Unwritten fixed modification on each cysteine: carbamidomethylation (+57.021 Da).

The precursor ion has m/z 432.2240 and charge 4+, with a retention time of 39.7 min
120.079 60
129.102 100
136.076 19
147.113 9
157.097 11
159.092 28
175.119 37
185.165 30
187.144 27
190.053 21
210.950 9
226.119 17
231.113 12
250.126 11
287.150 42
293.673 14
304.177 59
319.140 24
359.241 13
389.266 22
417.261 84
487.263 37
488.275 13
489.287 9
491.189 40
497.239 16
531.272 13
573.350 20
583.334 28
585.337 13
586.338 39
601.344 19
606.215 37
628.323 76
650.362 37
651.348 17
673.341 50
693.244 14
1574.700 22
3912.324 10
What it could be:
  GVIVDKDFSHPQMPR - 90%
PTMs: none
Molecular formula: C76H120N22O22S
Precursor mass error: +0.0 ppm
Explained intensity: 26%
Bonds covered: 4 of 14
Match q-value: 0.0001
Taxon: Schistosoma mansoni
Measured neutral mass: 1724.867 Da
Residues whose order the peaks leave open: G1-V2, I3-H10, Q12-P14
Annotated peaks:
mz,ion
120.079,imm(F)
129.102,a2
157.097,b2
175.119,y1
531.272,y4
628.323,y5

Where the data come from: Sample organism: Schistosoma mansoni. Experimental condition: material: esophageal fragment; time: adult, 45 days after mouse infection. Digestion of the proteins employed trypsin.